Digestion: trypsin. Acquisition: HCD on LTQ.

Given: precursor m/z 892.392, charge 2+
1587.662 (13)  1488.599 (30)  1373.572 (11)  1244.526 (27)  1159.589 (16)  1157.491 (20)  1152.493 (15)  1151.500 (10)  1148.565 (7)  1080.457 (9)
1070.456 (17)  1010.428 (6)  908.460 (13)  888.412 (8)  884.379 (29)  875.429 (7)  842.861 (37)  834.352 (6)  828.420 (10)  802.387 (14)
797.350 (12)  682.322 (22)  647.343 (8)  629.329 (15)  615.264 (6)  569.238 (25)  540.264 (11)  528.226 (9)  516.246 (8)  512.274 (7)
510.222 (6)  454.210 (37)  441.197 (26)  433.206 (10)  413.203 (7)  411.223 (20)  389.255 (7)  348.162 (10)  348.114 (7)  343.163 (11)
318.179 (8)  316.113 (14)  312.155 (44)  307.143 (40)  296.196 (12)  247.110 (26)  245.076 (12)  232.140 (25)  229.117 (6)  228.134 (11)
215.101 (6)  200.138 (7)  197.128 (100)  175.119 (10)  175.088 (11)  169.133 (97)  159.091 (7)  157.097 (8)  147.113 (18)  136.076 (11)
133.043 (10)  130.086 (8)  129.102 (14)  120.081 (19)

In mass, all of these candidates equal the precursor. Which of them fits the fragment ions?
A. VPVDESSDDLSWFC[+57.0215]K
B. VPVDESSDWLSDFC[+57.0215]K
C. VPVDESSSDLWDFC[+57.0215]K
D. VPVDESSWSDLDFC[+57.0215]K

Answer: D (VPVDESSWSDLDFC[+57.0215]K).

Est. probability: 99%
Marked peaks: y1 at 147.11, y2 at 307.14, y3 at 454.21, y4 at 569.24, y5 at 682.32, y6 at 797.35, y7 at 884.38, y8 at 1070.46, y9 at 1157.49, y10 at 1244.53, y11 at 1373.57, y12 at 1488.60, y13 at 1587.66, y14(2+) at 842.86, b2 at 197.13, b3 at 296.20, b4 at 411.22, b5 at 540.26, y1-H2O at 129.10, y1-NH3 at 130.09, y14-NH3(2+) at 834.35, a2 at 169.13, a5 at 512.27, VD internal at 215.10, DL internal at 229.12, DE internal at 245.08, PVD internal at 312.16, PVDE internal at 441.20, PVDES internal at 528.23, PVDESS internal at 615.26, imm. F at 120.08, imm. C(cam) at 133.04, imm. W at 159.09